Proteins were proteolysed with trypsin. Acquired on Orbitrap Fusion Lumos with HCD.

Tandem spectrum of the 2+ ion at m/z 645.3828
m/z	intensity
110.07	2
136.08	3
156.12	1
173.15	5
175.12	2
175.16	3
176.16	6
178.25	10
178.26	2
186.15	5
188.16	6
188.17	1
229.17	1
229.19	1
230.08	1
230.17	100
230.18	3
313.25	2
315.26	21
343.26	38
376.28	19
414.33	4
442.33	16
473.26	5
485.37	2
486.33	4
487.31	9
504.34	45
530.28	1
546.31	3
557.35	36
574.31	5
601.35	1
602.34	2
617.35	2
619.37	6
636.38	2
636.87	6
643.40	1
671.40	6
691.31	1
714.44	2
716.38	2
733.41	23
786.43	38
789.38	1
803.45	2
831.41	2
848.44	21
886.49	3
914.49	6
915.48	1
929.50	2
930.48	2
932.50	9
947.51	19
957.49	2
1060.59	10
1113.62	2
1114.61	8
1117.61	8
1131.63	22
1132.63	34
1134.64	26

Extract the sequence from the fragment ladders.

The precursor sits at m/z 645.3828 with charge 2+, so the neutral mass is 1288.751 Da.

The y series goes from the C-terminus, and its starting value is water plus a proton (19.018):
y1 376.28: +357.26 = K(+229.16)
y2 504.34: +128.06 = Q
y3 619.37: +115.03 = D
y4 733.41: +114.04 = N
y5 848.44: +115.03 = D
y6 947.51: +99.07 = V
MH+ exceeds the last y ion by 342.25, corresponding to L/I with the terminal +229.16

Stepping through the b ions from the N-terminus, beginning from a proton (1.007):
b1 343.26: +342.25 = L/I with the terminal +229.16
b2 442.33: +99.07 = V
b3 557.35: +115.02 = D
b4 671.40: +114.05 = N
b5 786.43: +115.03 = D
b6 914.49: +128.06 = Q
From the final b ion to the full peptide (MH+, water subtracted): 357.26 = K(+229.16)

(+229.16)-LVDNDQK(+229.16) matches; calculated mass 1288.739 Da. The masses do not tell L from I, so that choice is not read from the ladders.

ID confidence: firm
Identified fragments:
230.08 → DN internal
230.17 → intact tag
315.26 → a1
343.26 → b1
376.28 → y1
414.33 → a2
442.33 → b2
486.33 → y2-18
487.31 → y2-17
504.34 → y2
557.35 → b3
601.35 → y3-18
602.34 → y3-17
619.37 → y3
636.38 → precursor-18^2
636.87 → precursor-17^2
643.40 → a4
671.40 → b4
716.38 → y4-17
733.41 → y4
786.43 → b5
831.41 → y5-17
848.44 → y5
886.49 → a6
914.49 → b6
929.50 → y6-18
930.48 → y6-17
947.51 → y6